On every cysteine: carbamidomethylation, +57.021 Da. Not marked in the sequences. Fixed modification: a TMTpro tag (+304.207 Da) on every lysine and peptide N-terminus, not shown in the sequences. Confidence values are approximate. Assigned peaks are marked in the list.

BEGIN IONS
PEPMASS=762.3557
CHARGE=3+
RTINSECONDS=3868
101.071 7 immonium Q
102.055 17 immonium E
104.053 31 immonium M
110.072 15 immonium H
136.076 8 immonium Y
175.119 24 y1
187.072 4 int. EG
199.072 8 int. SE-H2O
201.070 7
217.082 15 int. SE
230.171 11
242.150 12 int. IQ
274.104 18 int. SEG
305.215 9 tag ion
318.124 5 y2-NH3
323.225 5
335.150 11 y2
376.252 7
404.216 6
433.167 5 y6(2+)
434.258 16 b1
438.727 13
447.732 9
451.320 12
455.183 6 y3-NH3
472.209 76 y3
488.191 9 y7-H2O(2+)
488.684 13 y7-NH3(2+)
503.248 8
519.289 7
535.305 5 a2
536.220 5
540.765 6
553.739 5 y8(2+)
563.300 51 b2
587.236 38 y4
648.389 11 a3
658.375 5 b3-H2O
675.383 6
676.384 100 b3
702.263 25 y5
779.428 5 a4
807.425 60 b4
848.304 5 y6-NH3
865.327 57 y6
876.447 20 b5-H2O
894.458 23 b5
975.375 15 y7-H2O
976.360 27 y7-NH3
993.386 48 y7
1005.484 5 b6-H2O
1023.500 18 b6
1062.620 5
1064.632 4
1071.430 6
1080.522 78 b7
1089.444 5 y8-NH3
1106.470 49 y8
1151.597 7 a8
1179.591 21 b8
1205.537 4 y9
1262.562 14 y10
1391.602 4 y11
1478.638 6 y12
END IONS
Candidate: EELMSEGVIQYDDHCR
Confidence: firm, 99%
Competing matches: none
Molecular formula: C89[13C]7H150N24[15N]2O34S2 | Calculated monoisotopic mass: 2284.0425 Da | Precursor error: +1.2 ppm | Intensity explained: 90% | Protein match: Nucleosome-remodeling factor subunit BPTF (BPTF, Q12830) | Position in protein: 379-394 | Neutral mass: 2284.045 Da | Order taken from the database: none

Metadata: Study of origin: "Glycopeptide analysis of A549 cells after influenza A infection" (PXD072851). Enzymatic digestion was performed using trypsin. Tandem mass spectra were obtained by HCD.